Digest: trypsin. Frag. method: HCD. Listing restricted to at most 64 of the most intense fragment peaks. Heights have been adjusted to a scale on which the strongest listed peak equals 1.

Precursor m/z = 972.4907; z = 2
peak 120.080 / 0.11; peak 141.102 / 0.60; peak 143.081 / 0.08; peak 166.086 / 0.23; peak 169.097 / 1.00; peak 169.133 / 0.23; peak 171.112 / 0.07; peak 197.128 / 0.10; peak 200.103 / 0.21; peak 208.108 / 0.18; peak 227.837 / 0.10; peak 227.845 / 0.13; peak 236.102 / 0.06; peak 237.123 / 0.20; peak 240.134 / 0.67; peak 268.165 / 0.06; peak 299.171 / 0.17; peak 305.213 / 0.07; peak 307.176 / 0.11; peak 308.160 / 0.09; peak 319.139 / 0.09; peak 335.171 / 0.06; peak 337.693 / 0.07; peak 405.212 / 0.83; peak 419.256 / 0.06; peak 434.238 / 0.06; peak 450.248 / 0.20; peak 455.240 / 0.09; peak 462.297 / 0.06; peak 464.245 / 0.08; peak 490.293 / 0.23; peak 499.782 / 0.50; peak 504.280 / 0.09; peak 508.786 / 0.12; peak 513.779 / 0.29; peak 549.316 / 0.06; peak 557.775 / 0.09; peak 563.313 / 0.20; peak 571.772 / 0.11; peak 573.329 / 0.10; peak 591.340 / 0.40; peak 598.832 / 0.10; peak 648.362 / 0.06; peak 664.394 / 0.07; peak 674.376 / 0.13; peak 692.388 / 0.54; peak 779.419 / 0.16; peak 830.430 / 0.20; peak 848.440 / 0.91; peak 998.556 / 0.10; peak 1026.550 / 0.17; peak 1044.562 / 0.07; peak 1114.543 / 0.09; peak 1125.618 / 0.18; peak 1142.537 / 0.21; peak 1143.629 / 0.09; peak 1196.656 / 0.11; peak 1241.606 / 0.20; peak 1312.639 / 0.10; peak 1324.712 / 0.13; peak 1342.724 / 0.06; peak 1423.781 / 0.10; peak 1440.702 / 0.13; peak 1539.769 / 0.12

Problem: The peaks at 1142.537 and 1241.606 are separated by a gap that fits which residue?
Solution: The spacing of 99.069 matches valine (V), whose residue mass is 99.068.

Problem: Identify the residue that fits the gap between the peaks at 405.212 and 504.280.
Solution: The gap amounts to 99.068; the matching residue is valine (V) at residue mass 99.068.

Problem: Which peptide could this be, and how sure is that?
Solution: [+304.2071]-GGATTSS[+79.9663]PVVAQVPAAF (98%)

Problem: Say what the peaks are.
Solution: 169.097 (int PA), 848.440 (b7-H3PO4), 405.212 (y4), 240.134 (int PAA), 141.102 (int PA-CO), 692.388 (b5), 591.340 (b4), 166.086 (y1), 490.293 (b3), 169.133 (int PV-CO), 1142.537 (b9), 200.103 (int AQ), 1241.606 (b10), 237.123 (y2), 299.171 (int VAQ), 779.419 (b6), 1440.702 (b12), 674.376 (b5-H2O), 1539.769 (b13), 120.080 (imm. F), 1312.639 (b11), 197.128 (int PV), 573.329 (b4-H2O), 998.556 (y10), 308.160 (y3), 504.280 (y5), 1143.629 (b10-H3PO4), 1114.543 (a9), 143.081 (int AA), 305.213 (tag ion), 171.112 (int VA), 1044.562 (b9-H3PO4), 664.394 (a5), 462.297 (a3), 268.165 (int VPA), 1342.724 (b12-H3PO4), 419.256 (b2)